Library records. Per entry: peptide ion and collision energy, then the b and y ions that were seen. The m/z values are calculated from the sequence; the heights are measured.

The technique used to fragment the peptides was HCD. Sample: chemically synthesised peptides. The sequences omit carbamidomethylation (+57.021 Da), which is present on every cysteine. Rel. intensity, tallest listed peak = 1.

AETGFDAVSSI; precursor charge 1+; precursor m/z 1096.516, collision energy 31
201.087 = 0.23 b2
219.134 = 0.16 y2
302.135 = 0.16 b3
359.156 = 0.25 b4
506.225 = 0.23 b5
621.251 = 0.68 b6
692.289 = 1.00 b7
791.357 = 0.41 b8

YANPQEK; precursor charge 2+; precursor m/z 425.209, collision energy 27
147.113 = 0.13 y1
235.108 = 0.54 b2
349.151 = 0.11 b3
501.267 = 0.93 y4
615.310 = 1.00 y5
686.347 = 0.70 y6

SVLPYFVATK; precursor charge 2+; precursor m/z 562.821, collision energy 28
147.113 = 0.02 y1
187.108 = 0.68 b2
248.160 = 0.02 y2
300.192 = 0.14 b3
319.198 = 0.05 y3
364.703 = 0.01 y6^2
413.229 = 0.75 y7^2
418.266 = 0.05 y4
469.771 = 0.31 y8^2
565.334 = 0.10 y5
728.398 = 0.12 y6
825.451 = 1.00 y7
938.535 = 0.23 y8

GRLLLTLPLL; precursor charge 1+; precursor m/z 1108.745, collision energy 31
214.130 = 0.25 b2
342.239 = 0.64 y3
440.298 = 0.18 b4
455.323 = 0.23 y4
553.382 = 0.30 b5
654.430 = 0.48 b6
767.514 = 1.00 b7
977.651 = 0.41 b9

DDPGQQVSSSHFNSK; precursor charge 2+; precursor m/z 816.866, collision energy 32
147.113 = 0.02 y1
231.061 = 0.02 b2
234.145 = 0.06 y2
348.188 = 0.10 y3
385.135 = 0.03 b4
495.256 = 0.11 y4
513.194 = 0.07 b5
624.802 = 0.03 y11^2
632.315 = 0.08 y5
641.253 = 0.07 b6
653.313 = 0.06 y12^2
701.839 = 1.00 y13^2
719.347 = 0.08 y6
740.321 = 0.07 b7
759.353 = 0.05 y14^2
806.379 = 0.11 y7
893.411 = 0.45 y8
992.480 = 0.28 y9
1120.538 = 0.17 y10
1248.597 = 0.02 y11
1305.618 = 0.06 y12

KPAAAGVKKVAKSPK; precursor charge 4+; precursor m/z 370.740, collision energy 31
147.113 = 0.15 y1
226.155 = 0.22 b2
244.166 = 0.58 y2
265.668 = 0.02 y5^2
297.192 = 0.07 b3
315.203 = 0.03 y6^2
328.890 = 0.02 y9^3
331.198 = 0.34 y3
347.897 = 0.05 y10^3
362.229 = 0.13 b8^2
368.229 = 0.14 b4
371.577 = 0.03 y11^3
379.250 = 0.12 y7^2
395.256 = 0.03 y12^3
412.931 = 0.02 b13^3
418.935 = 0.05 y13^3
426.277 = 0.02 b9^2
439.266 = 0.12 b5
443.298 = 0.16 y8^2
445.282 = 0.17 b14^3
451.286 = 1.00 y14^3
459.293 = 0.09 y4
492.832 = 0.05 y9^2
496.288 = 0.07 b6
511.329 = 0.13 b11^2
521.343 = 0.19 y10^2
530.330 = 0.23 y5
556.861 = 0.22 y11^2
575.377 = 0.01 b12^2
592.380 = 0.53 y12^2
595.356 = 0.06 b7
618.893 = 0.10 b13^2
627.898 = 0.65 y13^2
629.398 = 0.30 y6
723.451 = 0.02 b8
757.493 = 0.15 y7
885.588 = 0.05 y8

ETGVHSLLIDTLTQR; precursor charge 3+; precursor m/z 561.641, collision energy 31
175.119 = 0.14 y1
231.098 = 0.03 b2
259.158 = 0.01 y4^2
303.178 = 0.09 y2
309.682 = 0.02 y5^2
362.685 = 0.02 b7^2
404.225 = 0.70 y3
419.227 = 0.02 b8^2
475.769 = 0.01 b9^2
517.309 = 0.40 y4
524.246 = 0.05 b5
583.806 = 0.02 b11^2
611.278 = 0.07 b6
618.357 = 0.56 y5
648.867 = 0.02 y11^2
724.362 = 0.22 b7
733.384 = 1.00 y6
837.446 = 0.46 b8
846.468 = 0.20 y7
950.531 = 0.06 b9
959.552 = 0.05 y8
1065.557 = 0.06 b10
1072.636 = 0.01 y9
1159.668 = 0.02 y10
1166.605 = 0.02 b11

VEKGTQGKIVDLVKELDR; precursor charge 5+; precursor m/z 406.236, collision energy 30
175.119 = 0.38 y1
229.118 = 0.16 b2
258.145 = 0.03 b5^2
290.146 = 0.16 y2
322.174 = 0.18 b6^2
330.687 = 0.43 y5^2
357.213 = 0.03 b3
380.222 = 0.18 y6^2
385.884 = 0.03 b11^3
403.230 = 0.43 y3
414.732 = 0.03 b8^2
436.764 = 0.35 y7^2
443.270 = 0.03 y11^3
462.277 = 0.13 y12^3
471.274 = 0.06 b9^2
494.277 = 0.40 y8^2
504.963 = 0.03 y13^3
520.809 = 0.07 b10^2
532.273 = 1.00 y4
538.646 = 0.04 y14^3
543.811 = 0.37 y9^2
557.653 = 0.51 y15^3
578.322 = 0.09 b11^2
600.353 = 0.43 y10^2
634.864 = 0.04 b12^2
643.341 = 0.06 b6
660.367 = 0.81 y5
664.401 = 0.03 y11^2
684.398 = 0.03 b13^2
692.912 = 0.10 y12^2
756.941 = 0.01 y13^2
759.436 = 0.16 y6
828.457 = 0.03 b8
872.520 = 0.03 y7
987.547 = 0.07 y8
1086.615 = 0.03 y9

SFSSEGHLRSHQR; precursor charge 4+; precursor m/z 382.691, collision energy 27
175.119 = 0.06 y1
235.108 = 0.12 b2
303.178 = 0.02 y2
311.842 = 0.04 y7^3
330.850 = 0.08 y8^3
342.188 = 0.05 y5^2
373.864 = 0.06 y9^3
398.730 = 0.14 y6^2
402.874 = 0.31 y10^3
431.885 = 0.58 y11^3
440.236 = 0.02 y3
467.260 = 0.14 y7^2
480.908 = 0.01 y12^3
495.771 = 0.87 y8^2
527.268 = 0.04 y4
560.292 = 1.00 y9^2
603.808 = 0.77 y10^2
647.324 = 0.27 y11^2

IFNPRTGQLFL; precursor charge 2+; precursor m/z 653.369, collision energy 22
132.102 = 0.05 y1
261.160 = 0.45 b2
279.170 = 0.49 y2
375.203 = 0.30 b3
392.254 = 0.06 y3
457.746 = 0.13 b8^2
466.272 = 0.03 y8^2
514.288 = 0.50 b9^2
523.293 = 0.22 y9^2
587.822 = 1.00 b10^2
596.827 = 0.12 y10^2
628.357 = 0.06 b5
786.426 = 0.02 b7
914.484 = 0.23 b8
931.536 = 0.62 y8
1027.568 = 0.70 b9
1045.579 = 0.62 y9
1174.637 = 0.08 b10
1192.647 = 0.08 y10

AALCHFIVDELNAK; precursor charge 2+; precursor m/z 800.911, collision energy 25
143.081 = 0.08 b2
147.113 = 0.26 y1
218.150 = 0.32 y2
256.166 = 0.18 b3
332.193 = 0.37 y3
416.196 = 0.17 b4
445.277 = 0.29 y4
514.255 = 0.03 b9^2
553.255 = 0.45 b5
574.320 = 0.61 y5
578.776 = 0.14 b10^2
593.317 = 0.56 y10^2
635.318 = 0.07 b11^2
673.332 = 1.00 y11^2
689.346 = 0.37 y6
692.340 = 0.26 b12^2
700.324 = 0.66 b6
727.858 = 0.20 b13^2
729.874 = 0.82 y12^2
765.393 = 0.24 y13^2
788.415 = 0.66 y7
813.408 = 0.53 b7
901.499 = 0.71 y8
912.476 = 0.37 b8
1027.503 = 0.43 b9
1048.567 = 0.77 y9
1156.546 = 0.35 b10
1185.626 = 0.62 y10
1269.630 = 0.26 b11
1345.657 = 0.18 y11
1383.673 = 0.19 b12
1454.710 = 0.16 b13

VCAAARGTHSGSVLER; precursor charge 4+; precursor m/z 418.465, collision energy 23
175.119 = 0.03 y1
260.106 = 0.05 b2
304.162 = 0.03 y2
308.820 = 0.01 b9^3
337.831 = 0.02 b10^3
356.838 = 0.01 b11^3
385.849 = 0.01 b12^3
394.198 = 0.01 b8^2
400.214 = 0.57 y11^3
417.246 = 0.08 y3
442.733 = 0.01 y8^2
447.573 = 0.04 y13^3
462.727 = 0.03 b9^2
471.252 = 0.49 y14^3
516.314 = 0.02 y4
524.595 = 1.00 y15^3
578.270 = 0.02 b12^2
603.346 = 0.04 y5
627.804 = 0.01 b13^2
635.337 = 0.01 y12^2
660.367 = 0.06 y6
670.855 = 0.05 y13^2
706.374 = 0.02 y14^2
747.400 = 0.07 y7